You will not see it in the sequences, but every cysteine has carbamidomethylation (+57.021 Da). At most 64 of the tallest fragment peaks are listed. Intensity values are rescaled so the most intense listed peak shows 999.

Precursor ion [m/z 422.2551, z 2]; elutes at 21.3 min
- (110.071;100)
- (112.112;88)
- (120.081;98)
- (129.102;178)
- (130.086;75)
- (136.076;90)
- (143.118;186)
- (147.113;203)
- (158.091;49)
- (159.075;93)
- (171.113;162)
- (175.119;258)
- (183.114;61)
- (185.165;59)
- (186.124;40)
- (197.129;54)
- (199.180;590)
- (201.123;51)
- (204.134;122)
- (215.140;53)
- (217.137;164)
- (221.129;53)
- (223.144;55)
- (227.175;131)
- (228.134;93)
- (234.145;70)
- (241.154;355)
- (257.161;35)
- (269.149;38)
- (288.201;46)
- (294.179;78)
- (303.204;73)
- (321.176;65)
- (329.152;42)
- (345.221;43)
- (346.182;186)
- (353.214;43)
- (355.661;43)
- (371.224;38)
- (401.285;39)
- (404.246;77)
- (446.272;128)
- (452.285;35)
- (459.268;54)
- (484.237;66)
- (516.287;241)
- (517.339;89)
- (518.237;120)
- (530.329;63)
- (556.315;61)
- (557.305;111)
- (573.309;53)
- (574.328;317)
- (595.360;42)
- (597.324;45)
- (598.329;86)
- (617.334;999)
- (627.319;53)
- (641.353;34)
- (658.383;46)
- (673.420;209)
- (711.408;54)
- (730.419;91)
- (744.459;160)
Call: LITGLGGGR 99%
Modified residues: none
Molecular formula: C36H66N12O11
Calculated mass: 842.4974 Da
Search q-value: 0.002
From protein: MYB binding protein 1a (MYBBP1A, E1BKX3)
Protein's organism: Bos taurus
Peak assignments: 175.12 [y1 +R], 346.18 [y4 +GGG], 459.27 [y5 +L], 516.29 [y6 +G], 617.33 [y7 +T], 730.42 [y8 +I], 227.18 [b2 +LI], 158.09 [y1-NH3], 329.15 [y4-NH3], 199.18 [a2], 228.13 [internal GLG]

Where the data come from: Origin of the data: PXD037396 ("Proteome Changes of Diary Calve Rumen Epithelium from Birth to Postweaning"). Species: Bos taurus. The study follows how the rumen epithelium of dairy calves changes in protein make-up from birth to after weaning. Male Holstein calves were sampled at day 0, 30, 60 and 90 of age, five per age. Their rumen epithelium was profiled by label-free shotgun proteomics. Conditions of this sample: strain: Holstein; material: rumen epithelium. The peptides come from proteins digested with trypsin. Spectra were recorded on Q Exactive HF using HCD fragmentation.